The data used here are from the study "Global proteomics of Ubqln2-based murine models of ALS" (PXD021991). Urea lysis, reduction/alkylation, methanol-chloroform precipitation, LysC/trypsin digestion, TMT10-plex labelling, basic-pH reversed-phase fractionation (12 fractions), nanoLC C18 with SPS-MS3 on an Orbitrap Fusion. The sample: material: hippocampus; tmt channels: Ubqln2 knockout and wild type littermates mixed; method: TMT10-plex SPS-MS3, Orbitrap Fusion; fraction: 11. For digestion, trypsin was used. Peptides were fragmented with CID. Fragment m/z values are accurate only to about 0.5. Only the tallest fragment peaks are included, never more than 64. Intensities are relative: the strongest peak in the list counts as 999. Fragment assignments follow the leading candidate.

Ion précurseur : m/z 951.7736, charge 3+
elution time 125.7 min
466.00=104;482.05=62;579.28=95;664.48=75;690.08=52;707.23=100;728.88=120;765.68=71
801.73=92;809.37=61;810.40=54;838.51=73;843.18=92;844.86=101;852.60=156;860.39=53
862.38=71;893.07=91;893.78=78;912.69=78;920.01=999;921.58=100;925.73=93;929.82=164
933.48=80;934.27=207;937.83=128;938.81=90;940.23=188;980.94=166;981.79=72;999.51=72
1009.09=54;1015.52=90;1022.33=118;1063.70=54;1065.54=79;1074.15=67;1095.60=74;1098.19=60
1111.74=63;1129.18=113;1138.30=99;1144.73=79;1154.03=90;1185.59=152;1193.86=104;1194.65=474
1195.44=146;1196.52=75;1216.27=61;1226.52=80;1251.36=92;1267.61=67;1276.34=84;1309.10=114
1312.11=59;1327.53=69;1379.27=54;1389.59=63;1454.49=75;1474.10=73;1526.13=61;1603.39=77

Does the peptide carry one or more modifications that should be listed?
Yes, the peptide bears a TMT 6/10/11-plex tag on the N-terminus and carbamidomethylation on C2.

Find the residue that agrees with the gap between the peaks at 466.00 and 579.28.
Observed 113.28, residue mass 113.08, matched to leucine or isoleucine (L/I).

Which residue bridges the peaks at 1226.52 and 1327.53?
Difference 101.01, in line with threonine (T) (residue mass 101.05).

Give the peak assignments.
1194.65 [b(19)++], 980.94 [y(16)++ or b(15)++], 852.60 [b(13)++], 1185.59 [b(19)-H2O++], 728.88 [b(11)-H2O++], 1022.33 [y(8)], 466.00 [y(3)], 707.23 [y(5) or b(4)], 1138.30 [b(18)++], 579.28 [y(4)], 801.73 [b(12)++], 843.18 [b(13)-H2O++], 1251.36 [y(10)], 893.07 [b(6) or y(7)], 1276.34 [b(20)++], 1226.52 [b(9)], 1327.53 [b(10)]

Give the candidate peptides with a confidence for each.
(+229.16)-MC(+57.02)DAGEGLYTFQTQEGEQIYQR - 0.99

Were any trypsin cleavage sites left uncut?
No, none.

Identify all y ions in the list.
y3, y4, y8 and y10.

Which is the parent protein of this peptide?
Docking protein 4 (DOK4, Q8TEW6, Homo sapiens), residues 201 to 222; the same sequence is also encoded elsewhere (other genes: 1).

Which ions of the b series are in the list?
b9, b10, b12, b13, b18, b19 and b20.